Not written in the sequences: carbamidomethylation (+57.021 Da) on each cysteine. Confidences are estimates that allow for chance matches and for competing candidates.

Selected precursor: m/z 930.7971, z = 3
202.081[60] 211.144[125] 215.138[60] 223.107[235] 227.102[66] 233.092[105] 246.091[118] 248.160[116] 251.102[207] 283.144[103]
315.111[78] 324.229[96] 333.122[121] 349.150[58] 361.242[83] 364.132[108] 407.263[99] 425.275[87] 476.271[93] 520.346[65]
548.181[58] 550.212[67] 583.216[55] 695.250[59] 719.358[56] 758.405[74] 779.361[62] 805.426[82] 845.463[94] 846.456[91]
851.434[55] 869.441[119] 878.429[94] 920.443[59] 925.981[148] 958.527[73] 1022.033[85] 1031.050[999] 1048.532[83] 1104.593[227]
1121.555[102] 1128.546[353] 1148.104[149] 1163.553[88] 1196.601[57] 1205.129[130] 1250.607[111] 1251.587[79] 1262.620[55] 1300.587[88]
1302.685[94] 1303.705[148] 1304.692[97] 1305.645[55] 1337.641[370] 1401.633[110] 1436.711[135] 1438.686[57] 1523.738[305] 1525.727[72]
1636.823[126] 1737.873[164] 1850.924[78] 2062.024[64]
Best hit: YSMNSFPILTLSVSSDKDSLEDLTK
Chance of being right: 99%
Modified residues: none | Elemental formula: C122H196N28O44S | Calculated mass: 2789.3681 Da | Cleavages seen: 16 of 24 | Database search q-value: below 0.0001 | Protein's organism: Bacillus atrophaeus | Order not fixed by the main ion series: Y1-S2, P7-I8, S15-D18, S19-E21, T24-K25
Matched peaks:
248.16	y2
361.24	y3
476.27	y4
805.43	y7
1250.61	y11
1337.64	y12
1436.71	y13
1523.74	y14
1636.82	y15
1737.87	y16
869.44	y16++
925.98	y17++
1031.05	y19++
1104.59	y20++
1148.10	y21++
1205.13	y22++
251.10	b2
583.22	b5
1022.03	y19-H2O++
1196.60	y22-NH3++
1305.65	y24-NH3++
233.09	b2-H2O
364.13	b3-H2O
223.11	a2
202.08	int(NS)
211.14	int(PI)
215.14	int(LT)
246.09	int(MN)
315.11	int(SMN-H2O)
324.23	int(PIL)
333.12	int(SMN)
349.15	int(NSF)
425.28	int(PILT)

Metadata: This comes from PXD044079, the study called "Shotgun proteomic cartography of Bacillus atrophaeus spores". Derived from Bacillus atrophaeus ATCC 9372. The proteins had been digested by trypsin. Data were collected on Q Exactive HF.